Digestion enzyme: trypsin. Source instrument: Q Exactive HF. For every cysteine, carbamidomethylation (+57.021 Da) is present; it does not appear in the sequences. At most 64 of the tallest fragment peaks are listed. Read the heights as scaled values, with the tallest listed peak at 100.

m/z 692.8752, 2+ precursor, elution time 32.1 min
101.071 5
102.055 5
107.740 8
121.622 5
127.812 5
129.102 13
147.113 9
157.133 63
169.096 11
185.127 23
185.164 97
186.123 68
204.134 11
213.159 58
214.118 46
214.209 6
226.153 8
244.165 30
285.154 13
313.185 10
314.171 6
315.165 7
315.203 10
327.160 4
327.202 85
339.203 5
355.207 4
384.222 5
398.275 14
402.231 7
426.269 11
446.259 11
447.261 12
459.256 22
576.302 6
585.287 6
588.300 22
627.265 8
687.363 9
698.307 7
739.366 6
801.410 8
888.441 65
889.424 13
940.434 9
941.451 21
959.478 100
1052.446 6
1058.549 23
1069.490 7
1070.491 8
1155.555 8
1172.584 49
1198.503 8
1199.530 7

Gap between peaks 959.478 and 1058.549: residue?
Between the peaks lies a gap of 99.071, matching valine (V), for which the residue mass is 99.068.

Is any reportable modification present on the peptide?
None.

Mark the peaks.
102.055 imm E
129.102 y1-H2O+
147.113 y1+
169.096 internal AP
185.164 a2+
186.123 internal VN-CO
213.159 b2+
214.118 internal VN
226.153 y2-H2O+
244.165 y2+
285.154 internal NVA
313.185 internal VNV
315.203 y3+
327.202 b3+
384.222 y4-H2O+
398.275 a4+
402.231 y4+
426.269 b4+
459.256 y5+
588.300 y6+
687.363 y7+
801.410 y8+
888.441 y9+
959.478 y10+
1058.549 y11+
1155.555 y12-NH3+
1172.584 y12+

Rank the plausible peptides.
- IVNVASNVEGSAPK, probability 99%

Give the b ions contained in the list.
b2, b3 and b4.